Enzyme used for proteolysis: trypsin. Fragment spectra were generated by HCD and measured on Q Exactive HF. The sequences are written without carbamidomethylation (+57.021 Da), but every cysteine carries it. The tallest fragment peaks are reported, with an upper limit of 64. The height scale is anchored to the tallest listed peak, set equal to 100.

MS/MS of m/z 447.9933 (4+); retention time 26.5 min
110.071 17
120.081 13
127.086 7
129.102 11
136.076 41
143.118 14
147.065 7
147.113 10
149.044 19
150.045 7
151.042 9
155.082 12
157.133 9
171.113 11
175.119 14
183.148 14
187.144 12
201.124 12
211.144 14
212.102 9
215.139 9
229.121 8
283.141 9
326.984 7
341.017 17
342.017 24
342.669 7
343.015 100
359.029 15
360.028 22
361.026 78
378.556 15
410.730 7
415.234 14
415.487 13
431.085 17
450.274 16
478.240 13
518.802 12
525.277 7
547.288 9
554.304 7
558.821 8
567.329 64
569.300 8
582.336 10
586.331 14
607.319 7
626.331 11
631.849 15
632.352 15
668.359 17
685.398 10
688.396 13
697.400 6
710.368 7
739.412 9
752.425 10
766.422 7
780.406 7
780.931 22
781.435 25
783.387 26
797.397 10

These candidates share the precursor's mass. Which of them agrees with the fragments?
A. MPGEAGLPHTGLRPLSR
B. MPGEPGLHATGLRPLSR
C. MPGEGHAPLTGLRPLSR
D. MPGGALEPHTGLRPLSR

Selected: D, MPGGALEPHTGLRPLSR. Matched b and y ion counts: 7 for A, 4 for B, 4 for C and 9 for D.

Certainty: 99%
Peaks accounted for: 567.329 y10++, 781.435 y15++ M+1, 780.931 y15++, 110.071 Imm-H, 450.274 y8++, 632.352 y11++ M+1, 631.849 y11++, 378.556 y10+++, 415.234 y16++++, 175.119 y1, 688.396 y12++, 415.487 y16++++ M+1, 518.802 y9++, 752.425 y14++, 212.102 internal-PGG, 283.141 internal-PGGA, 558.821 y10-NH3++